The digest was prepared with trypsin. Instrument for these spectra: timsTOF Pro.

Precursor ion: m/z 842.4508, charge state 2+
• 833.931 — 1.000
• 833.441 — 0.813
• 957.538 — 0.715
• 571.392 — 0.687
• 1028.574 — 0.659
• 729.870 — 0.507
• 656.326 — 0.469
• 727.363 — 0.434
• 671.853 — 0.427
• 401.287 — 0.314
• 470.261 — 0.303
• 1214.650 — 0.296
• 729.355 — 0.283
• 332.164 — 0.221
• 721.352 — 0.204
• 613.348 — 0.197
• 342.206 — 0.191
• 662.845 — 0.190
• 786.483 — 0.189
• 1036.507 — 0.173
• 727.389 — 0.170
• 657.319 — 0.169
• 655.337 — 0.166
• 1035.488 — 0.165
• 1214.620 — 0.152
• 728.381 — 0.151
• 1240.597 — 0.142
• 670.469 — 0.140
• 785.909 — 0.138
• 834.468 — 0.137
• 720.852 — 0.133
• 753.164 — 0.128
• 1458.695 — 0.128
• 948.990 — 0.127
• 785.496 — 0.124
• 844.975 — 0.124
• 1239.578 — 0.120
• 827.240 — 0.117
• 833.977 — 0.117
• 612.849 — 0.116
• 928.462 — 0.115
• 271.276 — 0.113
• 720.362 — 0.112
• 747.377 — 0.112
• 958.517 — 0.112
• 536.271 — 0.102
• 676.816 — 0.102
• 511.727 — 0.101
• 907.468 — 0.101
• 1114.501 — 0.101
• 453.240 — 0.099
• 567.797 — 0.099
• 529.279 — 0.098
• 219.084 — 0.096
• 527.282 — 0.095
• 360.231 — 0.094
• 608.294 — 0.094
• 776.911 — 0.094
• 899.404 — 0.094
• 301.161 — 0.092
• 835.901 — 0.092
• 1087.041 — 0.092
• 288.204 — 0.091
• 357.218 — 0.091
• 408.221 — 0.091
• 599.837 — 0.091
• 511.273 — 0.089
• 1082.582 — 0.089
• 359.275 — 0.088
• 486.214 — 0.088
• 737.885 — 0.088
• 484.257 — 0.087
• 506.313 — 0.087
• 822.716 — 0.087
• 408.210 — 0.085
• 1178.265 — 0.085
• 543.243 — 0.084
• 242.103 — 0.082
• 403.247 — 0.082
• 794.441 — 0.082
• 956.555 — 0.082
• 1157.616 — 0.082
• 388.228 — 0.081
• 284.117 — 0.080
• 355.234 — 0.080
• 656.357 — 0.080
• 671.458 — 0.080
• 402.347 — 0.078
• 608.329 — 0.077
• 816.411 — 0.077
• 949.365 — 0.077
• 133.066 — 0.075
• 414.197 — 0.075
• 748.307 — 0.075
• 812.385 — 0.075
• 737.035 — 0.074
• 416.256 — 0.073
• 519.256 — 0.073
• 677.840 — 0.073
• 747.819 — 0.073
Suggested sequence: LLDQGEAGDN[+0.9840]VGLLLR (0.98)
Theoretical neutral mass: 1682.8839 Da
Matched intensity: 49%
Bonds covered: 11 of 15
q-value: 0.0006
Order not shown by the fragments: L2-D3, G8-D9, G12-L13, L15-R16
Peak identities: 833.931 precursor-NH3++, 833.441 precursor-H2O++, 957.538 y9+, 571.392 y5+, 1028.574 y10+, 656.326 b6+, 727.363 b7+, 671.853 y13++, 401.287 y3+, 470.261 b4+, 1214.650 y12+, 721.352 y14-NH3++ isotope, 342.206 b3+, 662.845 y13-H2O++, 670.469 y6+, 785.909 y15++, 720.852 y14-NH3++, 785.496 y7+, 720.362 y14-H2O++, 453.240 b4-NH3+, 527.282 b5+, 776.911 y15-H2O++, 899.404 b9+, 288.204 y2+, 1157.616 y11+, 414.197 internal LDQG